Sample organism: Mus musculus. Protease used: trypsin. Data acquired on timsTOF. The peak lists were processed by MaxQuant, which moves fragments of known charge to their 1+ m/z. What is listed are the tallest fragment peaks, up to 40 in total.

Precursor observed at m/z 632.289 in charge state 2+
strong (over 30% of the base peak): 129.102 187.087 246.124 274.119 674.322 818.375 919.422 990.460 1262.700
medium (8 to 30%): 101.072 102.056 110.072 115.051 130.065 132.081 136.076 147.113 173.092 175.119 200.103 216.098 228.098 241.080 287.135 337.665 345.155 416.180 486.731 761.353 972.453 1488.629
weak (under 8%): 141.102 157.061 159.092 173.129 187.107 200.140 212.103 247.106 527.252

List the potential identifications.
SWATGSPNSSNR
Match confidence: 99%
Also possible: n/a

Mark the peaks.
159.092: W immonium
173.092: AT internal
175.119: y1
212.103: PN internal
246.124: a2
274.119: b2
337.665: y6++
345.155: b3
486.731: y10-H2O++
674.322: y6
761.353: y7
818.375: y8
919.422: y9
972.453: y10-H2O
990.460: y10